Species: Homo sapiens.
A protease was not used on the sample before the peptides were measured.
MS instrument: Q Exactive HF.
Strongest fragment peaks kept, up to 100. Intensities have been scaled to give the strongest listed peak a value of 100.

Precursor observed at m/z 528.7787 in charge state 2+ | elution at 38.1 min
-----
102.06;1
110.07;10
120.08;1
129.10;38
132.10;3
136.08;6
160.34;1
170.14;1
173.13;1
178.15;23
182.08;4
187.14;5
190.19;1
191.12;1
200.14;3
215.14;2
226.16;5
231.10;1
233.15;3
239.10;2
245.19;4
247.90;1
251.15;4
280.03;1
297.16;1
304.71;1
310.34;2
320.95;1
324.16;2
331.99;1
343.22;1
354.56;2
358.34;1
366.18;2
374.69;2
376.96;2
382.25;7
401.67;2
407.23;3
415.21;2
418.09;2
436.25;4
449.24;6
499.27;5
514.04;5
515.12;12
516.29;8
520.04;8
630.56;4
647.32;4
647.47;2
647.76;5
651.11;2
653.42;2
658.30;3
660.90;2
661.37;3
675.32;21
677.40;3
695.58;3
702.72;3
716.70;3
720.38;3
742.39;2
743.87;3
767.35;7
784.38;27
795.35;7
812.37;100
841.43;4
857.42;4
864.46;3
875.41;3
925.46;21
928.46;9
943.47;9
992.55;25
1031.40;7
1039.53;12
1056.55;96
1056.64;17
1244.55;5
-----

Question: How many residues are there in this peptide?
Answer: It contains 9 residues.

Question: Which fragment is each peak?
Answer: 132.10 is y1 +L; 245.19 is y2 +L; 382.25 is y3 +H; 742.39 is y6 +M[+15.9949]NV; 857.42 is y7 +D; 928.46 is y8 +A; 200.14 is b2 +KA; 675.32 is b6; 812.37 is b7 +H; 925.46 is b8 +L; 864.46 is y8-CH4SO; 297.16 is b3-H2O; 795.35 is b7-NH3; 647.32 is a6; 784.38 is a7; 1056.55 is precursor; 110.07 is imm H

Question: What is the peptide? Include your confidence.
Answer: KADM[+15.9949]NVHLL (confident)

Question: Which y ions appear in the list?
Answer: y1, y2, y3, y6, y7 and y8.

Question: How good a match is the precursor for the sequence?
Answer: Theoretical m/z = 528.7790, thus error = -0.5 ppm.

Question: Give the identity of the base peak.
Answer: Ion b7 is the peak at m/z 812.37: the first 7 residues (KADMNVH), charge 1+.

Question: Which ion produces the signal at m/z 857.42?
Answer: m/z 857.42 represents y7, namely the last 7 residues (DMNVHLL), charge 1+.